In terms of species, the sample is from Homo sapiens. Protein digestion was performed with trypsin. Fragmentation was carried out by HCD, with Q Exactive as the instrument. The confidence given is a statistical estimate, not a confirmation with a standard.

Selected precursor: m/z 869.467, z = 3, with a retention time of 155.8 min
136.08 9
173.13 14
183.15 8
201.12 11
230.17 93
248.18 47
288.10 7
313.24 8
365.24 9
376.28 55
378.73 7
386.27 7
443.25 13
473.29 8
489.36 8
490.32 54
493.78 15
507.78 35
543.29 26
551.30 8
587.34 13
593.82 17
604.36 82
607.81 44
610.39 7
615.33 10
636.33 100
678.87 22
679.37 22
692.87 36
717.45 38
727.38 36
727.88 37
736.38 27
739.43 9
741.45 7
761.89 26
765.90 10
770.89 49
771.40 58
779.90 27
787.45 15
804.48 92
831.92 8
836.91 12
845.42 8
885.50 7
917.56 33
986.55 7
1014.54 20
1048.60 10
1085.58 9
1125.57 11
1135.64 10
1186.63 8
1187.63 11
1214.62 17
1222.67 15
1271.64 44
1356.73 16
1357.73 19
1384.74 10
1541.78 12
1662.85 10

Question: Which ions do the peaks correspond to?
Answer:
ion	m/z
y1	376.28
y2	490.32
y3	604.36
y4	717.45
y5	804.48
y6	917.56
y7	1048.60
y8	1135.64
y9	1222.67
b1	386.27
b4(2+)	378.73
b5	885.50
b5(2+)	443.25
b6	1014.54
b6(2+)	507.78
b7	1085.58
b7(2+)	543.29
b8	1214.62
b8(2+)	607.81
b9	1271.64
b9(2+)	636.33
b10	1384.74
b10(2+)	692.87
b11(2+)	736.38
b12(2+)	779.90
b13(2+)	845.42
y2-NH3	473.29
y3-NH3	587.34
y5-NH3	787.45
b3-NH3	610.39
b4-NH3	739.43
b11-H2O(2+)	727.38
b12-NH3	1541.78
b12-H2O(2+)	770.89
b13-NH3(2+)	836.91
a6	986.55
a8	1186.63
a10	1356.73
int IS-CO	173.13
int IS	201.12
tag ion	230.17
b11-H2O(2+) 13C	727.88
b12-H2O(2+) 13C	771.40
a8 13C	1187.63
a10 13C	1357.73

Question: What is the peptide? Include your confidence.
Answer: [+229.1629]-RIQEEEAEGISSMLSLNNK[+229.1629]
ID confidence: 0.99

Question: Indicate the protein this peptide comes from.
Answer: Inositol 1,4,5-trisphosphate-gated calcium channel ITPR3 (ITPR3, Q14573), residues 2076 to 2094.

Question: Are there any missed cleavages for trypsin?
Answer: Yes; the enzyme missed 1, after R1.

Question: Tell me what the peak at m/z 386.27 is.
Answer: The peak at m/z 386.27 is b1: the first residue (R), charge 1+.

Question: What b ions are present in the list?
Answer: b1, b4, b5, b6, b7, b8, b9, b10, b11, b12 and b13.